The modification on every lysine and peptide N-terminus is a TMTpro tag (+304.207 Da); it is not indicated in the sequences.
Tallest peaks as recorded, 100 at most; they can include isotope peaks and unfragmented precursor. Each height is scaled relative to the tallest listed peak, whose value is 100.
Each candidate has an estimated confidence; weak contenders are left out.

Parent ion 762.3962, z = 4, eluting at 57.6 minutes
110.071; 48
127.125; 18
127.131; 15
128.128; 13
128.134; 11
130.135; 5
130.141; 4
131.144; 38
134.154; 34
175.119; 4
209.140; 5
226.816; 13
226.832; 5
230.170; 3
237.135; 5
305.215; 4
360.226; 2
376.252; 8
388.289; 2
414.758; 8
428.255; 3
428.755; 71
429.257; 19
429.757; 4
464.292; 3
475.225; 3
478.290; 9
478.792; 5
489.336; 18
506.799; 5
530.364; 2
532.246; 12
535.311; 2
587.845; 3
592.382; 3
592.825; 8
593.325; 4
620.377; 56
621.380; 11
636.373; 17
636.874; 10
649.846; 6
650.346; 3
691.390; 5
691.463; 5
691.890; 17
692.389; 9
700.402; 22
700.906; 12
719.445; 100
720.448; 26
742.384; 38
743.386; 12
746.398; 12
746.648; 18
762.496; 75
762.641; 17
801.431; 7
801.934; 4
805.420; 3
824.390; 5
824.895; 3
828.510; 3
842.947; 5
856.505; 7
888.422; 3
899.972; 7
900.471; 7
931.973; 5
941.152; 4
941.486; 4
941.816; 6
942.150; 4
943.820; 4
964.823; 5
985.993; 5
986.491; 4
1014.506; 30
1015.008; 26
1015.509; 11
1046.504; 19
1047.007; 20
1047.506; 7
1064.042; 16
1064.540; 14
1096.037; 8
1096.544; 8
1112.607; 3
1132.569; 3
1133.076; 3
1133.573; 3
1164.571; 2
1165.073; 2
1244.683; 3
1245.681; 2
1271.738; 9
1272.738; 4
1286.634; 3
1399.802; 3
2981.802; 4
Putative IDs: {"ALMVHVGGDNM(+15.99)SDQPKPLGGGGER": "99%"}
Modifications: oxidation on M11; Bonds covered: 18 of 23; Observed mass: 3045.556 Da; Residues the ladder does not order: S12-D13, P17-L18, G20-E23
Fragment matches: 110.07 immonium H, 127.13 reporter, 127.13 reporter, 128.13 reporter, 128.13 reporter, 130.14 reporter, 130.14 reporter, 131.14 reporter, 134.15 reporter, 175.12 y1, 209.14 VH-CO internal, 237.14 VH internal, 305.22 tag ion, 376.25 b1, 428.76 b5²⁺, 429.26 b5²⁺ 13C, 429.76 b5²⁺ 13C2, 475.23 y5, 478.29 b6²⁺, 478.79 b6²⁺ 13C, 489.34 b2, 506.80 b7²⁺, 530.36 PK internal, 532.25 y6, 535.31 b8²⁺, 587.85 y9²⁺, 592.38 a3, 592.83 b9²⁺, 593.33 b9²⁺ 13C, 620.38 b3, 621.38 b3 13C, 636.37 y10²⁺, 636.87 y10²⁺ 13C, 649.85 b10²⁺, 650.35 b10²⁺ 13C, 691.39 y11-H2O²⁺, 691.89 y11-NH3²⁺, 692.39 y11-NH3²⁺ 13C, 700.40 y11²⁺, 700.91 y11²⁺ 13C, 719.45 b4, 720.45 b4 13C, 742.38 y8, 743.39 y8 13C, 746.40 parent-CH4SO⁴⁺, 746.65 parent-CH4SO⁴⁺ 13C, 801.43 y13²⁺, 801.93 y13²⁺ 13C, 824.39 b13²⁺, 824.90 b13²⁺ 13C, 828.51 a5, 856.51 b5, 888.42 b14²⁺, 899.97 y15-CH4SO²⁺, 900.47 y15-CH4SO²⁺ 13C, 931.97 y15²⁺, 1014.51 y18-CH4SO²⁺, 1015.01 y18-CH4SO²⁺ 13C, 1015.51 y18-CH4SO²⁺ 13C2, 1046.50 y18²⁺, 1047.01 y18²⁺ 13C, 1047.51 y18²⁺ 13C2, 1064.04 y19-CH4SO²⁺, 1064.54 y19-CH4SO²⁺ 13C, 1096.04 y19²⁺, 1096.54 y19²⁺ 13C, 1132.57 y20-CH4SO²⁺, 1133.08 y20-CH4SO²⁺ 13C, 1133.57 y20-CH4SO²⁺ 13C2, 1164.57 y20²⁺, 1165.07 y20²⁺ 13C, 1271.74 y10, 1272.74 y10 13C, 1399.80 y11

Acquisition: Enzymatic digestion was performed using trypsin. Instrument | Orbitrap Fusion Lumos.